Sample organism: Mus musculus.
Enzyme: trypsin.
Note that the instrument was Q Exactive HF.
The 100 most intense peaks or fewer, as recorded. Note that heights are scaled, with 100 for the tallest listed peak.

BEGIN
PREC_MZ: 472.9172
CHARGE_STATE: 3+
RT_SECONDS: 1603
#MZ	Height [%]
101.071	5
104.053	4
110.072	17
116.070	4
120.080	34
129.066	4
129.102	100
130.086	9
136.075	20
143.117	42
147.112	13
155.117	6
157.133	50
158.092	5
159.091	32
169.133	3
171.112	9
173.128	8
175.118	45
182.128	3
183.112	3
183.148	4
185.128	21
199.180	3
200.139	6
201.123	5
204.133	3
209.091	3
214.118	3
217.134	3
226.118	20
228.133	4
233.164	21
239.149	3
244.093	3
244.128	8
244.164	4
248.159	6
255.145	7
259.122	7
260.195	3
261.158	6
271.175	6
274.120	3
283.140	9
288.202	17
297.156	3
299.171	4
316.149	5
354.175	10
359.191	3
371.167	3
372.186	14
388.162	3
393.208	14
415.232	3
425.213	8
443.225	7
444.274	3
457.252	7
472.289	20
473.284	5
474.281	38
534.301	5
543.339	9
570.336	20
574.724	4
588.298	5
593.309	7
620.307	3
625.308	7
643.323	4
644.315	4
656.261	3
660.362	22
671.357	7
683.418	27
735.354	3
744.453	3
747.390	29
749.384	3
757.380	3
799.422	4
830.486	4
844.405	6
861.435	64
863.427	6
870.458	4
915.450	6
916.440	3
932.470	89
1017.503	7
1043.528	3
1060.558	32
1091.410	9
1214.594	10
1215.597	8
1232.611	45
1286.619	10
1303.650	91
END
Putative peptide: LAGDKANSWWLR (confidence 0.99)
Chemical formula: C65H97N19O17; Precursor mass error: -0.9 ppm; Matched intensity: 50%; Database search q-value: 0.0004; Source protein: Bifunctional purine biosynthesis protein ATIC (Atic, Q9CWJ9); Protein's organism: Mus musculus; Order taken from the database: none
Fragment ions: 1303.65 y11; 932.47 y7; 861.44 y6; 157.13 a2; 175.12 y1; 1232.61 y10; 1060.56 y8; 159.09 immonium W; 747.39 y5; 660.36 y4; 185.13 b2; 288.20 y2; 372.19 int AGDK; 1286.62 y11-NH3; 1214.59 y10-H2O; 244.13 int DK; 1215.60 y10-H2O isotope; 457.25 y3-NH3; 915.45 y7-NH3; 271.18 y2-NH3; 844.41 y6-NH3; 200.14 int KA; 101.07 int AG-CO; 588.30 y9++; 158.09 y1-NH3; 129.07 int AG; 1043.53 y8-NH3; 388.16 int NSW; 274.12 int SW; 757.38 b8; 244.09 int AGD